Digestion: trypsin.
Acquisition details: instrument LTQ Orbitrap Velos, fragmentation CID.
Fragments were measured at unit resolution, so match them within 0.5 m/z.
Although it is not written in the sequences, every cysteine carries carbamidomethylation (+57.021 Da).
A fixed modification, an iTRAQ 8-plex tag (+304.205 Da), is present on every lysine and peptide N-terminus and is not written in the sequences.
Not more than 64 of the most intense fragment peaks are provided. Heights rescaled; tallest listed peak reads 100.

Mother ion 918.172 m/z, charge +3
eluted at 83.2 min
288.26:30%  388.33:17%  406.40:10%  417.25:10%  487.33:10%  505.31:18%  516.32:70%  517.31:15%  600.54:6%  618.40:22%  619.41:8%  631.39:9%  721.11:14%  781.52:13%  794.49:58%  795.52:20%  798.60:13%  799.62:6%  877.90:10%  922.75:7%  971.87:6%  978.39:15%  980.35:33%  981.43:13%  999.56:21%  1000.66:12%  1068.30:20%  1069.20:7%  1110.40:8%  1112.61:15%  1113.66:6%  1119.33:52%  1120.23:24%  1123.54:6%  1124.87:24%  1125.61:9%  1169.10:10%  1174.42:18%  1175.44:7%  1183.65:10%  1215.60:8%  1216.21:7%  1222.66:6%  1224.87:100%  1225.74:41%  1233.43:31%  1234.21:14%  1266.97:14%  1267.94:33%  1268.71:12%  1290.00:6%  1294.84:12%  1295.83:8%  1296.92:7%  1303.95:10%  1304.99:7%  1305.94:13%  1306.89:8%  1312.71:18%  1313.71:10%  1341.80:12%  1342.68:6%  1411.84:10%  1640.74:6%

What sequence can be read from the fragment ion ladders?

For the precursor at m/z 918.172 in charge state 3+, the neutral mass is 2751.494 Da.

y series, read from the C-terminus, starting from water plus a proton (19.018):
y2 288.26: +269.24 = a gap, perhaps L/I + R
y3 417.25: +128.99 = E
y4 516.32: +99.07 = V
y5 631.39: +115.07 = D
y6 794.49: +163.10 = Y
y8 1341.80: +547.31 = a gap, perhaps D + K(+304.21)
y? 1640.74: +298.94 = a gap, perhaps L/I + W
Beyond the last y ion, up to the whole peptide (MH+): 1111.76 = residues left unassigned

b series (read from the N-terminus; start 1.007, a proton):
b1 406.40: +405.39 = T with the terminal +304.21
b2 505.31: +98.91 = V
b3 618.40: +113.09 = L/I
b4 781.52: +163.12 = Y
b? 999.56: +218.04 = a gap, perhaps A + F, or A + M(+15.99), or M + S
b? 1112.61: +113.05 = L/I
b? 1183.65: +71.04 = A
b? 1312.71: +129.06 = E
b? 1411.84: +99.13 = V

The steps fix TVLY(218.04 Da)LAEV(547.31 Da)YDVE(269.24 Da), where a mass stands for residues that they leave open. Leu and Ile weigh the same, so both are written L.

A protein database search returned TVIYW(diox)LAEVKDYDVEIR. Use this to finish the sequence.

218.04 Da is W(diox), whose residues add up to 218.069.
547.31 Da is K(itraq8)D, whose residues add up to 547.327.
269.24 Da is IR, whose residues add up to 269.185.
The whole peptide comes to 2751.494 Da, against 2751.494 measured.

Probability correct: 90%
What each peak is:
288.26  y2
417.25  y3
516.32  y4
631.39  y5
794.49  y6
1341.80  y8
721.11  y9++
1640.74  y11
877.90  y12++
1068.30  y14++
1124.87  y15++
1174.42  y16++
406.40  b1
505.31  b2
618.40  b3
781.52  b4
999.56  b5
1112.61  b6
1183.65  b7
1312.71  b8
1411.84  b9
922.75  b10++
980.35  b11++
1119.33  b13++
1169.10  b14++
1233.43  b15++
1290.00  b16++
487.33  b2-H2O
600.54  b3-H2O
517.31  y4 M+1
619.41  b3 M+1
795.52  y6 M+1
1000.66  b5 M+1
1113.66  b6 M+1
1313.71  b8 M+1
1342.68  y8 M+1